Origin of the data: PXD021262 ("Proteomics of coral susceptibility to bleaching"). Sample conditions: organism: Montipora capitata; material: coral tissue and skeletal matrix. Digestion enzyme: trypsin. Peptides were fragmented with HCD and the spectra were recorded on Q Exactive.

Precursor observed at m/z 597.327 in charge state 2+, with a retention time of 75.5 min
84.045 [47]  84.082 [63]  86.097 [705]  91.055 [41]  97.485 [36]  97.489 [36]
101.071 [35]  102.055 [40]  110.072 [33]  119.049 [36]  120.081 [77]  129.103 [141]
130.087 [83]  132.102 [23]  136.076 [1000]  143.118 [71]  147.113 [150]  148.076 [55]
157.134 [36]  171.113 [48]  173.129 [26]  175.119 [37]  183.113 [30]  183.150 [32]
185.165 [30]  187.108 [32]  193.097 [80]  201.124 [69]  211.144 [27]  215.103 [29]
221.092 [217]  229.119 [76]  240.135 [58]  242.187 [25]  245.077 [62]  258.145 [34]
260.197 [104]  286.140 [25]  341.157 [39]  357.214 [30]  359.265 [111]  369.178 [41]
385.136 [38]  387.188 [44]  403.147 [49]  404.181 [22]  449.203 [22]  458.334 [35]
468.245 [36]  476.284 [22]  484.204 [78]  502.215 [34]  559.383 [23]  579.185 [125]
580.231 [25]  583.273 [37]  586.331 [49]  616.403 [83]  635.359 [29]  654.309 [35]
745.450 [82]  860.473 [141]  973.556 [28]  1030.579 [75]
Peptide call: YGLDEGTVVLK
How sure: very high, 99%
Explained intensity: 76% | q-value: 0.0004 | Neutral mass: 1192.639 Da | Residues the ladder does not order: none
Peak assignments:
84.045  E-H2O immonium
84.082  K-NH3 immonium
86.097  L/I immonium
102.055  E immonium
129.103  y(1)-H2O
130.087  y(1)-NH3
136.076  Y immonium
143.118  int GL-CO
147.113  y(1)
171.113  int GL
173.129  int TV-CO
183.113  int TV-H2O
193.097  a(2)
201.124  int TV
221.092  b(2)
229.119  int LD
240.135  int GTV-H2O
242.187  y(2)-H2O
245.077  int DE
258.145  int GTV
260.197  y(2)
286.140  int GLD
357.214  int GTVV
359.265  y(3)
387.188  int EGTV
403.147  int DEGT
449.203  b(4)
458.334  y(4)
559.383  y(5)
616.403  y(6)
745.450  y(7)
860.473  y(8)
973.556  y(9)
1030.579  y(10)